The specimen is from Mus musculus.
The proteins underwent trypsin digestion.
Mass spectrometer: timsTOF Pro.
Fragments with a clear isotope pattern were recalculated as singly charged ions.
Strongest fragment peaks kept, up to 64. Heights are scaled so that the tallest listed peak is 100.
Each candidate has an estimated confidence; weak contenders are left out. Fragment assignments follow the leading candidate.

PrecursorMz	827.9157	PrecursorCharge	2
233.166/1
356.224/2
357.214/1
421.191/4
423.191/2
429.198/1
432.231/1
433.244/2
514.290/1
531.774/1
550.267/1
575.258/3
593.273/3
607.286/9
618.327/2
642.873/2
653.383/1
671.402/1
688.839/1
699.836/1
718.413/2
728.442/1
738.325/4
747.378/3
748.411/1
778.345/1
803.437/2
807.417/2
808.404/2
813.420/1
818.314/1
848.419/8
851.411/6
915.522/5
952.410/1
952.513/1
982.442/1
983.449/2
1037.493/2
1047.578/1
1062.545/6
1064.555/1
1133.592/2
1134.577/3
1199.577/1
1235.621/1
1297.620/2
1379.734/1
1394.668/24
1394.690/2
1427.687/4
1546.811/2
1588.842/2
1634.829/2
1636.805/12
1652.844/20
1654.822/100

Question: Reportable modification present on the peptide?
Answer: Yes, record carbamidomethylation on C3 and hydroxyisobutyrylation on K6.

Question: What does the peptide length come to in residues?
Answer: The peptide has 13 residues.

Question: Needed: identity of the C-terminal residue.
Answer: K = lysine.

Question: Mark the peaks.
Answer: 233.166 -> a2, 421.191 -> b3, 531.774 -> y8^2, 575.258 -> b5-18, 593.273 -> b5, 618.327 -> y5, 688.839 -> y11-18^2, 747.378 -> y6, 807.417 -> b6, 848.419 -> y7, 1037.493 -> b8, 1062.545 -> y8, 1133.592 -> y9, 1394.668 -> y11, 1654.822 -> prec

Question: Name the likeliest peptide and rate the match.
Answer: FIC[Carbamidomethyl]TAK[hydroxyisobutyryl]TEWLDGK
Confidence: strong, 90%

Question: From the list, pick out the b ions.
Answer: b3, b5, b6 and b8.

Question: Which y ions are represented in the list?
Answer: y5, y6, y7, y8, y9 and y11.

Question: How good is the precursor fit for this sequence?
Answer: m/z (calc) = 827.9109; error = +5.8 ppm.

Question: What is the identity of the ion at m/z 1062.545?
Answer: The peak at m/z 1062.545 is the ion y8, which here means the last 8 residues (KTEWLDGK), charge 1+.